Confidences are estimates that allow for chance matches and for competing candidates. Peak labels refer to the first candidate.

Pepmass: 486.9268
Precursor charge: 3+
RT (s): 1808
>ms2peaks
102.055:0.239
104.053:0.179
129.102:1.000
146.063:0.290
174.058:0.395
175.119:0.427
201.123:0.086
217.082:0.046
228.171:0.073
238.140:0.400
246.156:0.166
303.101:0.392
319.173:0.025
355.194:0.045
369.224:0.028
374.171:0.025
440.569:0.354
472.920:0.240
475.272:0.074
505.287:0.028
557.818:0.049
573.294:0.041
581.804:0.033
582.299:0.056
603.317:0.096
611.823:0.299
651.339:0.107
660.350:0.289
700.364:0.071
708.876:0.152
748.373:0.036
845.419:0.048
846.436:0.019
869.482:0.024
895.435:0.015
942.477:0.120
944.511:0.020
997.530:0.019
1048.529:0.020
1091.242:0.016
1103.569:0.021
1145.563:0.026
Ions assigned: 175.119 = y(1), 246.156 = y(2), 942.477 = b(9), 557.818 = y(10)++, 217.082 = b(2), 944.511 = y(8)
ID: TDQGILVTNRDAR (highly likely, 90%)
Modifications: none | Chemical formula: C59H103N21O22 | Calculated mass: 1457.7587 Da | Precursor error: -0.1 ppm | Cleavages seen: 6 of 12 | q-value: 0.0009 | Source protein: MAX gene-associated protein (Mga, A2AWL7) | Residues: 36-48 | Neutral mass: 1457.759 Da

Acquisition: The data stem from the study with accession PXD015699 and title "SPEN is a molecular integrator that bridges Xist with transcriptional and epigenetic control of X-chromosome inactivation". The origin of the sample is Mus musculus. Sample details: material: nuclear extract; extract: GFP-trap immunoprecipitate. Proteins were proteolysed with trypsin. Fragmentation was carried out by HCD, with Q Exactive HF-X as the instrument.